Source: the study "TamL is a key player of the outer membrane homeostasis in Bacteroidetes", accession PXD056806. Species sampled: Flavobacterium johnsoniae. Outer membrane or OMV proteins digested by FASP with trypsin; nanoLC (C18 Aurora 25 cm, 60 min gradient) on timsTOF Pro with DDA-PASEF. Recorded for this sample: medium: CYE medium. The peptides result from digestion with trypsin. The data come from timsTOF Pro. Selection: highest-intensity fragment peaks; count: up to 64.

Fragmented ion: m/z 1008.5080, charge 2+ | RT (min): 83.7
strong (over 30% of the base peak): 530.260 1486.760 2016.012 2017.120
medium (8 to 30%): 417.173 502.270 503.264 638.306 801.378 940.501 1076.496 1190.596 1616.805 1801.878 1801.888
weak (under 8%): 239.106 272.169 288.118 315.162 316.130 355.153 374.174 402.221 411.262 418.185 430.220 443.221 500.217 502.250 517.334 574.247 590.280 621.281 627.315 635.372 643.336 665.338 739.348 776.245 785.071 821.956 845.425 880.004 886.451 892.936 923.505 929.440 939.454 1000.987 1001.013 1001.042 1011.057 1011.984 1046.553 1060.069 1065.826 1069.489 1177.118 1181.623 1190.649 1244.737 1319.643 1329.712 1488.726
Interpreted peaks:
y(5) 638.306
y(6) +Y 801.378
y(7) +Q 929.440
y(8) +F 1076.496
y(12) 1486.760
y(14) +WE 1801.878
b(4) 530.260
b(5) +P 627.315
b(8) +SIL 940.501
y(5)-NH3 621.281
y(10)-NH3++ 643.336
y(14)-NH3++ 892.936
precursor 2016.012
internal PSIL 411.262
internal TWE 417.173
internal WEPS 500.217
Sequence: ITWEPSILFQYFDQTK - 0.90
Chemical formula: C97H138N20O27
Calculated monoisotopic mass: 2015.0040 Da
Matched intensity: 46%
Bond coverage: 7 of 15
From protein: Type IX secretion system membrane protein PorP/SprF (BKM63_09380, A0A1J7BT27)
Location: 211-226
Neutral mass: 2015.001 Da
Residues the ladder does not order: I1-T2, W3-E4, S6-L8, F12-K16